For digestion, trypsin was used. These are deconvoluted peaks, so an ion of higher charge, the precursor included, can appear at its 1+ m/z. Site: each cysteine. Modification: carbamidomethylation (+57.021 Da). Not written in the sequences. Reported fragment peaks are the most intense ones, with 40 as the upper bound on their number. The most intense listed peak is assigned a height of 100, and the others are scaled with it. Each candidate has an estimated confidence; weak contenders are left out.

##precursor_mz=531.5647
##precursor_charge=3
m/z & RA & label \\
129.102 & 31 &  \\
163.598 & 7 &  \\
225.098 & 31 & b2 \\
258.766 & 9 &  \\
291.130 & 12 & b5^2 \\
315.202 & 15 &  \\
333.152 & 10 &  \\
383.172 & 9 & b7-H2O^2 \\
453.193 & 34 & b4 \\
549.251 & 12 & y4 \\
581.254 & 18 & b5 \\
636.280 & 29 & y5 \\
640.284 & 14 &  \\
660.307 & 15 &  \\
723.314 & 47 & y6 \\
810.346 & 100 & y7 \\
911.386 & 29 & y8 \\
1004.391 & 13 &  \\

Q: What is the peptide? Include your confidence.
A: HSPMQTTSSSMNER
Certainty: firm, 99%
Also possible: none

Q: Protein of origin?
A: Chromodomain-helicase-DNA-binding protein 7 (LOC113501251, A0A7E5WBN9, Trichoplusia ni), residues 3164 to 3177.

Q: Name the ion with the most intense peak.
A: m/z 810.346 is y7: the last 7 residues (SSSMNER), charge 1+.